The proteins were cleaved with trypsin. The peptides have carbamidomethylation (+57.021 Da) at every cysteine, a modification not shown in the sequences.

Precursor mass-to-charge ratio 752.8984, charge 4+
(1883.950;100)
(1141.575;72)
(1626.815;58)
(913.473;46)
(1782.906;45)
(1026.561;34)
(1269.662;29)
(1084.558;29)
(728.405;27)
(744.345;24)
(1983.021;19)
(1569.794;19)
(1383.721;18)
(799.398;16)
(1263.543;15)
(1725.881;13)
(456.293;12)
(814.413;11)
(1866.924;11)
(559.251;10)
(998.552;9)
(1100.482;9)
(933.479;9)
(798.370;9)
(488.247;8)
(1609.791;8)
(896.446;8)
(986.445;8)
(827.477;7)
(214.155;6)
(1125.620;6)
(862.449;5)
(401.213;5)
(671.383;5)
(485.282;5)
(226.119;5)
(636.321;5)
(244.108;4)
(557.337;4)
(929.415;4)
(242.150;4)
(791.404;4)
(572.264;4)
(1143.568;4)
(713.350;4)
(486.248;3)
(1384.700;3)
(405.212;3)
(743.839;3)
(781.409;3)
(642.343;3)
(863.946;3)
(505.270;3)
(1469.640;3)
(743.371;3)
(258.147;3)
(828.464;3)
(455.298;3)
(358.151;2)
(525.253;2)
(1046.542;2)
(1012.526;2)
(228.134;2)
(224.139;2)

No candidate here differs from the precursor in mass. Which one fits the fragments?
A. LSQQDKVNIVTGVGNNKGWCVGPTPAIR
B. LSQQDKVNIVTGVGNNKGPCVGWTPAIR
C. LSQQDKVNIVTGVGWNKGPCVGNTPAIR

(C)
Matched fragment ions of the b and y series: 13 for A, 13 for B and 19 for C.

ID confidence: very high, 98%
Peaks accounted for: int NI = 228.134, int GW = 244.108, int VTG = 258.147, int GWN = 358.151, int KVNI = 455.298, y4 = 456.293, int GWNK = 486.248, b9-NH3++ = 505.270, y5 = 557.337, b5 = 572.264, y6 = 671.383, y7 = 728.405, y8 = 827.477, b8-NH3 = 896.446, b8 = 913.473, y18-H2O++ = 933.479, b9 = 1026.561, y10 = 1084.558, b10 = 1125.620, y11 = 1141.575, y12 = 1269.662, y13 = 1383.721, y14 = 1569.794, y15-NH3 = 1609.791, y15 = 1626.815, y16 = 1725.881, y17 = 1782.906, y18-NH3 = 1866.924, y18 = 1883.950, y19 = 1983.021
Apparently also in the isolation window: QLYNGMYFSPER/2 at m/z 752.85, with b2 = 242.150, y3 = 401.213, b3 = 405.212, y4 = 488.247, y7 = 929.415, y8 = 986.445, y9 = 1100.482, y10 = 1263.543